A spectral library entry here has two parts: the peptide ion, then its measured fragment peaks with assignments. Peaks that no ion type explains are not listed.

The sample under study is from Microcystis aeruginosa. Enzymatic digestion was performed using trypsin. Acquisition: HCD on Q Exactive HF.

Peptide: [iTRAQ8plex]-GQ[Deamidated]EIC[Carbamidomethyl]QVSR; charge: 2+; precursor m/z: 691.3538
pic 112.087 intensité 209 = imm(R-NH3)
pic 133.043 intensité 141 = imm(C(cam))
pic 158.092 intensité 242 = y1-NH3
pic 175.119 intensité 1000 = y1
pic 245.125 intensité 170 = y2-NH3
pic 262.150 intensité 190 = y2
pic 305.210 intensité 313 = intact tag
pic 361.221 intensité 152 = y3
pic 362.230 intensité 317 = b1
pic 491.269 intensité 174 = b2
pic 620.317 intensité 337 = b3
pic 649.301 intensité 116 = y5
pic 762.390 intensité 167 = y6
pic 1020.481 intensité 140 = y8
pic 1021.487 intensité 208 = b6
Conf.: firm

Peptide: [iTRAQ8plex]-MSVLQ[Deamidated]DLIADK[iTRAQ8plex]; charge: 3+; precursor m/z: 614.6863
pic 305.208 intensité 212 = intact tag
pic 358.160 intensité 263 = LQ[Deamidated]D internal
pic 436.250 intensité 403 = b1
pic 451.313 intensité 640 = y1
pic 505.269 intensité 186 = b2-H2O
pic 523.281 intensité 339 = b2
pic 566.341 intensité 420 = y2
pic 594.354 intensité 127 = a3
pic 604.337 intensité 235 = b3-H2O
pic 622.349 intensité 695 = b3
pic 637.377 intensité 742 = y3
pic 735.431 intensité 333 = b4
pic 750.462 intensité 192 = y4
pic 864.476 intensité 138 = b5
pic 961.483 intensité 50 = b6-H2O
pic 979.502 intensité 1000 = b6
pic 1092.582 intensité 179 = b7
Conf.: firm

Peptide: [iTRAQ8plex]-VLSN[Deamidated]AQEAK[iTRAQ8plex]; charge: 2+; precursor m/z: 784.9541
pic 101.071 intensité 55 = imm(Q)
pic 305.209 intensité 473 = intact tag
pic 376.284 intensité 174 = a1
pic 404.277 intensité 1000 = b1
pic 451.315 intensité 444 = y1
pic 517.363 intensité 225 = b2
pic 522.353 intensité 189 = y2
pic 586.385 intensité 110 = b3-H2O
pic 604.396 intensité 96 = b3
pic 651.399 intensité 71 = y3
pic 719.419 intensité 306 = b4
pic 850.493 intensité 293 = y5
pic 918.509 intensité 53 = b6
pic 965.512 intensité 72 = y6
pic 1047.549 intensité 54 = b7
pic 1052.549 intensité 73 = y7
pic 1165.624 intensité 86 = y8
Conf.: firm